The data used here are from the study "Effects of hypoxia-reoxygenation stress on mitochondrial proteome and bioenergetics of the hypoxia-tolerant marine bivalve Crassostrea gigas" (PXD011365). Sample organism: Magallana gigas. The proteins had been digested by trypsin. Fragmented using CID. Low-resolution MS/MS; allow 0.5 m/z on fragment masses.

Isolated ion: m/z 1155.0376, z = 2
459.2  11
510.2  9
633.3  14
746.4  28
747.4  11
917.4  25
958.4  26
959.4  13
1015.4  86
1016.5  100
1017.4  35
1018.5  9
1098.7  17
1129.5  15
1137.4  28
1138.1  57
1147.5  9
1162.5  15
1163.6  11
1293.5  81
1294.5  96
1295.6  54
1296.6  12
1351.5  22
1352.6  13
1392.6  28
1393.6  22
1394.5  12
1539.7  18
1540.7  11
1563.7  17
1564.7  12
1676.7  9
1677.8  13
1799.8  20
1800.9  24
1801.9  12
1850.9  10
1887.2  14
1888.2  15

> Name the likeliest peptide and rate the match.
LHGDSPYFVMFGPDIC[Propionamide]GPGTK (90%)

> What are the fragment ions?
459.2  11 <y5+>
510.2  9 <b5+>
633.3  14 <y6+>
746.4  28 <y7+>
747.4  11 <y7+ isotope>
917.4  25 <b8+>
958.4  26 <y9+>
959.4  13 <y9+ isotope>
1015.4  86 <y10+>
1016.5  100 <b9+>
1017.4  35 <b9+ isotope>
1018.5  9 <?>
1098.7  17 <y20++>
1129.5  15 <b10-H2O+>
1137.4  28 <?>
1138.1  57 <?>
1147.5  9 <b10+>
1162.5  15 <y11+>
1163.6  11 <y11+ isotope>
1293.5  81 <y12+>
1294.5  96 <b11+>
1295.6  54 <b11+ isotope>
1296.6  12 <?>
1351.5  22 <b12+>
1352.6  13 <b12+ isotope>
1392.6  28 <y13+>
1393.6  22 <y13+ isotope>
1394.5  12 <?>
1539.7  18 <y14+>
1540.7  11 <y14+ isotope>
1563.7  17 <b14+>
1564.7  12 <b14+ isotope>
1676.7  9 <b15+>
1677.8  13 <?>
1799.8  20 <y16+>
1800.9  24 <y16+ isotope>
1801.9  12 <?>
1850.9  10 <b16+>
1887.2  14 <?>
1888.2  15 <?>

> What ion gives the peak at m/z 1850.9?
The m/z 1850.9 peak is b16+, meaning the first 16 residues (LHGDSPYFVMFGPDIC), charge 1+.

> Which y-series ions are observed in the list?
y5, y6, y7, y9, y10, y11, y12, y13, y14, y16 and y20.